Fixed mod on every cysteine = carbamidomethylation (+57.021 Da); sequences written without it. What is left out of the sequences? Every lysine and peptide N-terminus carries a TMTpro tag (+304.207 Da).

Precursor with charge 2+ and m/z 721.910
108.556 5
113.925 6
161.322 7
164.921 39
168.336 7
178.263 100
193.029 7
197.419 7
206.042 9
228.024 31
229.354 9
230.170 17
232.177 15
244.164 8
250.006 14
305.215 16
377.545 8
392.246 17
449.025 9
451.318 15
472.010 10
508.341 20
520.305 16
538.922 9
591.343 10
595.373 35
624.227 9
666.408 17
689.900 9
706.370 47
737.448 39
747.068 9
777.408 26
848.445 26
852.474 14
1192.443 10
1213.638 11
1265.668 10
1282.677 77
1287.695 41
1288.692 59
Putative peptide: SQEAGASGK (70%) or SQAEGASGK (20%) or SQEGAASGK (5%)
The order of two neighbouring residues is in doubt.
Marked peaks (first sequence):
108.556 5 unknown
113.925 6 unknown
161.322 7 unknown
164.921 39 unknown
168.336 7 unknown
178.263 100 unknown
193.029 7 unknown
197.419 7 unknown
206.042 9 unknown
228.024 31 unknown
229.354 9 unknown
230.170 17 unknown
232.177 15 unknown
244.164 8 unknown
250.006 14 unknown
305.215 16 cleaved tag
377.545 8 unknown
392.246 17 b1
449.025 9 unknown
451.318 15 y1
472.010 10 unknown
508.341 20 y2
520.305 16 b2
538.922 9 unknown
591.343 10 unknown
595.373 35 y3
624.227 9 unknown
666.408 17 y4
689.900 9 unknown
706.370 47 unknown
737.448 39 unknown
747.068 9 unknown
777.408 26 b5
848.445 26 b6
852.474 14 unknown
1192.443 10 unknown
1213.638 11 unknown
1265.668 10 unknown
1282.677 77 unknown
1287.695 41 unknown
1288.692 59 unknown

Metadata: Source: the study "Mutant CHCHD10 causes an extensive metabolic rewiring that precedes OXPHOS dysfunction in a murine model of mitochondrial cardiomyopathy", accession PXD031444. Sample source (organism): Mus musculus. Sample details: material: heart. Proteins were digested with trypsin. For these measurements the instrument was Orbitrap Fusion Lumos and fragmentation was done by HCD.